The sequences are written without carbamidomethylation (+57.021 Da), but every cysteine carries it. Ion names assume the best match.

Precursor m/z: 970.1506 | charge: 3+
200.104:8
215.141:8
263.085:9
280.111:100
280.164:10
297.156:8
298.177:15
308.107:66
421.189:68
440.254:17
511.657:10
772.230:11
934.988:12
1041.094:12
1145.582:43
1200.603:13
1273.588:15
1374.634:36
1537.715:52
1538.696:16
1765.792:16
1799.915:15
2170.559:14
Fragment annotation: 200.104: int AQ; 215.141: int TL; 280.111: a2; 280.164: int PVT-H2O; 297.156: int AQP; 298.177: int PVT; 308.107: b2; 421.189: b3; 1200.603: y20-NH3++; 1273.588: y10; 1374.634: y11; 1537.715: y12; 1765.792: y14
Call: CFLAQPVTLLDIYTHW(+31.99)QQTSELGR
Match confidence: very weak
Alternatives: -
Measured neutral mass: 2907.430 Da

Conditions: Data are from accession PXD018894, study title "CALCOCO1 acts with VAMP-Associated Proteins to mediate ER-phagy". The sample is from Homo sapiens. Sample details: strain: Flp-In T-REx HEK293; material: cell lysate; genotype: stable expression of EGFP-CALCOCO1; treatment: bait: EGFP-CALCOCO1; extract: GFP immunoprecipitate. Digested with trypsin. Measured on Q Exactive (HCD).